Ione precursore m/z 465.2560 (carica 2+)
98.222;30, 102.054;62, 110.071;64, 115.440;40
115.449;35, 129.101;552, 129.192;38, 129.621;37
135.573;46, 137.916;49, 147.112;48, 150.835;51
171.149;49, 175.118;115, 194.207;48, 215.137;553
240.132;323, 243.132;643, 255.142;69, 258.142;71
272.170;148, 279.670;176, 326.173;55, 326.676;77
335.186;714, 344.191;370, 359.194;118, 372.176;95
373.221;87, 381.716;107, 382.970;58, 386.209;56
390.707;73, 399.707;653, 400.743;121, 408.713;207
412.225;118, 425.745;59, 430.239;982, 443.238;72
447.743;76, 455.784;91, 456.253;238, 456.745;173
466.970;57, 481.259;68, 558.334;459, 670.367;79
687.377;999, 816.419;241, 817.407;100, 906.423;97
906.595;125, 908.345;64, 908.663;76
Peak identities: 175.118 is y1 | 272.170 is y2 | 373.221 is y3 | 430.239 is y4 | 558.334 is y5 | 279.670 is y5++ | 687.377 is y6 | 344.191 is y6++ | 816.419 is y7 | 408.713 is y7++ | 243.132 is b2 | 372.176 is b3 | 255.142 is y2-NH3 | 412.225 is y4-H2O | 335.186 is y6-H2O++ | 399.707 is y7-H2O++ | 215.137 is a2 | 456.253 is precursor-H2O++ | 456.745 is precursor-NH3++ | 240.132 is EK-H2O internal | 258.142 is EK internal | 102.054 is imm(E)
Proposed peptide: LEEKGTPR, very strong
Molecular formula: C39H68N12O14; Theoretical neutral mass: 928.4978 Da; Precursor error: -0.4 ppm; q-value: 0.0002; Observed mass: 928.497 Da; Order taken from the database: none

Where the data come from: Digestion was done with trypsin. Mass spectrometer used: Orbitrap Fusion.